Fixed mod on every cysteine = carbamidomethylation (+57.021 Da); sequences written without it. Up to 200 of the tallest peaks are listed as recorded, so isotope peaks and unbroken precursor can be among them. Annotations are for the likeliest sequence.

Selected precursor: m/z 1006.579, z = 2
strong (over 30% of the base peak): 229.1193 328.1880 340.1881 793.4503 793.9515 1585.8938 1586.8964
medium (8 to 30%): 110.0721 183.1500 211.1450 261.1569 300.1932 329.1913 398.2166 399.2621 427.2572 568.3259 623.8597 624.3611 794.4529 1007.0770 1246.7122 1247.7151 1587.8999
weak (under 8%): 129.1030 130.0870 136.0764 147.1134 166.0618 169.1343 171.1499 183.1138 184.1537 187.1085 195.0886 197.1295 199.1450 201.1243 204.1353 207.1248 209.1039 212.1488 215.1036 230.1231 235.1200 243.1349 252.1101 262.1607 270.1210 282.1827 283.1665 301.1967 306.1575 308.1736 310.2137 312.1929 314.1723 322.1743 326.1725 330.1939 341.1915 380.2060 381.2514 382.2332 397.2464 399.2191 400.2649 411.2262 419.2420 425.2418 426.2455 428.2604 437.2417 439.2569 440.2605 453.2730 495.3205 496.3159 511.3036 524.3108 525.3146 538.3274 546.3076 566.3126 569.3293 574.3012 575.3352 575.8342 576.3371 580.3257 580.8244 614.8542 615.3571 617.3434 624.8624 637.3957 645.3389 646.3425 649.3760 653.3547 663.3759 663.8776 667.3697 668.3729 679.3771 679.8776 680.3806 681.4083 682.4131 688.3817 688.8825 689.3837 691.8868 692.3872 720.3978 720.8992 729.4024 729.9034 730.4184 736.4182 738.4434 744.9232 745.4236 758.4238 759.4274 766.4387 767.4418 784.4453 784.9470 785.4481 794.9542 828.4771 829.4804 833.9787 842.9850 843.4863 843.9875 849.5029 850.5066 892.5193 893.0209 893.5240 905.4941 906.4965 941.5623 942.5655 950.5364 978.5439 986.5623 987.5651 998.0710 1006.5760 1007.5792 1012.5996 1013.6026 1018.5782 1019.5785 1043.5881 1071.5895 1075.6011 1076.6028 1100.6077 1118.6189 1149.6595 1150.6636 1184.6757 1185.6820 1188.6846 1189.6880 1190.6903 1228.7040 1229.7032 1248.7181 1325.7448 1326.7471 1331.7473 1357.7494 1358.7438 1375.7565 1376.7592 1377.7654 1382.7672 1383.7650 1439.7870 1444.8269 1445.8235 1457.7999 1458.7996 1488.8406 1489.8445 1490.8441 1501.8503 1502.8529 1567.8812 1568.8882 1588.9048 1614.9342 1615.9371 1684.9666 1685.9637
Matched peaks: 147.1134 y1 +K, 204.1353 y2 +G, 261.1569 y3 +G, 398.2166 y4 +H, 511.3036 y5 +I, 568.3259 y6 +G, 681.4083 y7 +L, 828.4771 y8 +F, 941.5623 y9 +L, 1012.5996 y10 +A, 1149.6595 y11 +H, 575.3352 y11++, 1246.7122 y12 +P, 623.8597 y12++, 1375.7565 y13 +E, 688.3817 y13++, 1488.8406 y14 +I, 744.9232 y14++, 1585.8938 y15 +P, 793.4503 y15++, 1684.9666 y16 +V, 842.9850 y16++, 892.5193 y17++ +V, 229.1193 b2 +ID, 328.1880 b3 +V, 427.2572 b4 +V, 524.3108 b5 +P, 637.3957 b6 +I, 766.4387 b7 +E, 1071.5895 b10 +PHA, 1184.6757 b11 +L, 1331.7473 b12 +F, 1444.8269 b13 +L, 1501.8503 b14 +G, 1614.9342 b15 +I, 129.1030 y1-H2O, 130.0870 y1-NH3, 187.1085 y2-NH3, 380.2060 y4-H2O, 1357.7494 y13-H2O, 679.3771 y13-H2O++, 1567.8812 y15-H2O, 784.4453 y15-H2O++, 833.9787 y16-H2O++, 201.1243 a2, 300.1932 a3, 399.2621 a4, 496.3159 a5, 738.4434 a7, 1043.5881 a10, 998.0710 precursor-NH3++, 1006.5760 precursor++, 169.1343 internal VP-CO, 171.1499 internal VV-CO, 183.1500 internal PI-CO, 195.0886 internal HG, 197.1295 internal VP, 199.1450 internal VV, 207.1248 internal PH-CO, 209.1039 internal HA, 211.1450 internal PI, 215.1036 internal DV, 235.1200 internal PH, 243.1349 internal IE, 252.1101 internal HGG, 306.1575 internal PHA, 308.1736 internal GIH, 310.2137 internal VPI, 314.1723 internal DVV, 340.1881 internal PIE, 411.2262 internal DVVP, 419.2420 internal PHAL, 437.2417 internal PIEP, 439.2569 internal VPIE, 566.3126 internal PHALF, 574.3012 internal PIEPH, 645.3389 internal PIEPHA, 110.0721 imm(H), 184.1537 internal PI-CO isotope, 212.1488 internal PI isotope, 230.1231 b2 isotope, 262.1607 y3 isotope, 301.1967 a3 isotope, 329.1913 b3 isotope, 330.1939 b3 2nd isotope, 341.1915 internal PIE isotope, 399.2191 y4 isotope, 400.2649 a4 isotope, 428.2604 b4 isotope, 440.2605 internal VPIE isotope, 525.3146 b5 isotope, 569.3293 y6 isotope, 575.8342 y11++ isotope, 576.3371 y11++ 2nd isotope, 624.3611 y12++ isotope, 624.8624 y12++ 2nd isotope, 646.3425 internal PIEPHA isotope, 679.8776 y13-H2O++ isotope, 680.3806 y13-H2O++ 2nd isotope, 682.4131 y7 isotope, 688.8825 y13++ isotope, 689.3837 y13++ 2nd isotope, 745.4236 y14++ isotope, 767.4418 b7 isotope, 784.9470 y15-H2O++ isotope, 785.4481 y15-H2O++ 2nd isotope, 793.9515 y15++ isotope, 794.4529 y15++ 2nd isotope, 794.9542 y15++ 3rd isotope, 829.4804 y8 isotope, 843.4863 y16++ isotope, 843.9875 y16++ 2nd isotope, 893.0209 y17++ isotope, 893.5240 y17++ 2nd isotope, 942.5655 y9 isotope, 1007.0770 precursor++ isotope, 1007.5792 precursor++ 2nd isotope, 1013.6026 y10 isotope, 1150.6636 y11 isotope, 1185.6820 b11 isotope, 1247.7151 y12 isotope, 1248.7181 y12 2nd isotope, 1358.7438 y13-H2O isotope, 1376.7592 y13 isotope, 1377.7654 y13 2nd isotope, 1445.8235 b13 isotope, 1489.8445 y14 isotope, 1490.8441 y14 2nd isotope, 1502.8529 b14 isotope, 1568.8882 y15-H2O isotope, 1586.8964 y15 isotope, 1587.8999 y15 2nd isotope, 1588.9048 y15 3rd isotope, 1615.9371 b15 isotope, 1685.9637 y16 isotope
Match: IDVVPIEPHALFLGIHGGK - high
Elemental formula: C95H150N24O24
Monoisotopic mass: 2011.1255 Da
Organism: Homo sapiens
Neutral mass: 2011.143 Da

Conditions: Sample from Homo sapiens. Experimental condition: material: saliva; clinical group: healthy; fraction: 1. The sample was digested using trypsin. Fragmentation technique: HCD.